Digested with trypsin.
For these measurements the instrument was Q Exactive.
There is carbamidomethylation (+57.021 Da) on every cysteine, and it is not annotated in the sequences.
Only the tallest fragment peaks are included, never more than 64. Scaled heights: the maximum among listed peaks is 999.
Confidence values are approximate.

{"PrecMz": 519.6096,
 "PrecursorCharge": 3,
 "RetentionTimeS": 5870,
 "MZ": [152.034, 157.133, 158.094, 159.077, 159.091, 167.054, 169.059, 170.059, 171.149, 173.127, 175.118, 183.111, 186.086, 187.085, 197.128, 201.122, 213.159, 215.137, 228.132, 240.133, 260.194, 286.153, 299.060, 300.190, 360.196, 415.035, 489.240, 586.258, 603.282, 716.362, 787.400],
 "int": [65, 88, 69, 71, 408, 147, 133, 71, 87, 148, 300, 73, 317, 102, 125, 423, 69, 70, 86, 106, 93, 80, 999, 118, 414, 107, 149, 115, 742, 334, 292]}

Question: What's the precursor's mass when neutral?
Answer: The neutral mass is 1555.807 Da, from (m/z − 1.00728) × 3.

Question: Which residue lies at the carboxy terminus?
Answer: R, arginine.

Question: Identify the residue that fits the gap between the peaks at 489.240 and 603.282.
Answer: Delta = 114.042; match: asparagine (N) (residue mass 114.043).

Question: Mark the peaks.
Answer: y1 = 175.12, y3 = 360.20, y4 = 489.24, y5 = 603.28, y6 = 716.36, y7 = 787.40, b2 = 186.09, y2-NH3 = 286.15, y5-NH3 = 586.26, b2-NH3 = 169.06, a2 = 158.09, int. SL-CO = 173.13, int. SL-H2O = 183.11, int. SL = 201.12, int. LV = 213.16, int. IN = 228.13, int. SLV = 300.19, imm. W = 159.09

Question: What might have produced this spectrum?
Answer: GQSLVVWAINEGQR
Confidence: high
Runners-up: none in contention

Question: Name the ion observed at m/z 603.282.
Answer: It is y5 at m/z 603.282: the last 5 residues (NEGQR), charge 1+.

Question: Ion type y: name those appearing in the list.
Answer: y1, y3, y4, y5, y6 and y7.

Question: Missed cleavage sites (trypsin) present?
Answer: Zero.